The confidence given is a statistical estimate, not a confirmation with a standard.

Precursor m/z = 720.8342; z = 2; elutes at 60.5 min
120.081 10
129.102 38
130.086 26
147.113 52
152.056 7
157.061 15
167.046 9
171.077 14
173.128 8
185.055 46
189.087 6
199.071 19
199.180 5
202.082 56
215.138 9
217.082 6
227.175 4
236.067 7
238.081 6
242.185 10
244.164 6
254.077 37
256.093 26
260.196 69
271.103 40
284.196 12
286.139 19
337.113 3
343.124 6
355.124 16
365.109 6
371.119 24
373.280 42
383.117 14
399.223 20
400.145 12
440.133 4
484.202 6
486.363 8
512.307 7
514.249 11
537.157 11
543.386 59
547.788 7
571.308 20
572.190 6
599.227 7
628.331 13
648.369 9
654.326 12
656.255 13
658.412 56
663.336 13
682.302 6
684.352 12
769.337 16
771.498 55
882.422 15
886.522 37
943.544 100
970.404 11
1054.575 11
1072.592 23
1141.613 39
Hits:
* SNS(ph)EGDLDGLILK [0.99]
Chemical formula: C57H98N15O26P; Monoisotopic mass: 1439.6545 Da; Matched intensity: 69%; Backbone bonds with an ion: 11 of 12; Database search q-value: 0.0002; Order not fixed by the main ion series: S1-N2
Labelled peaks: y9 at 943.544; y2 at 260.196; y5 at 543.386; y6 at 658.412; b2 at 202.082; y7 at 771.498; y1 at 147.113; b2-NH3 at 185.055; y3 at 373.280; b3-H3PO4 at 271.103; y11-H3PO4 at 1141.613; y1-H2O at 129.102; y8 at 886.522; y1-NH3 at 130.086; y10 at 1072.592; internal-LDGL at 399.223; y11-H3PO4(2+) at 571.308; internal-GDL at 286.139; y12-H3PO4(2+) at 628.331; internal-GLI at 284.196; b4-H3PO4 at 400.145; b10-H3PO4 at 970.404; y10-H2O at 1054.575; y2-H2O at 242.185; y4 at 486.363; b6-H3PO4 at 572.190; internal-LI-CO at 199.180; internal-LI at 227.175

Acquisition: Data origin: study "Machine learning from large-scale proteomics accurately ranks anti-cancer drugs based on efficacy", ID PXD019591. The sample was sourced from Homo sapiens. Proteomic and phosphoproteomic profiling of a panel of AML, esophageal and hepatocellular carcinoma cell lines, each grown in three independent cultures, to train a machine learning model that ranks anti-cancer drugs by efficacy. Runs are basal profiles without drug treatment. Recorded for this sample: material: cancer cell line. Protein digestion was performed with trypsin. What were the spectra measured on? Q Exactive Plus.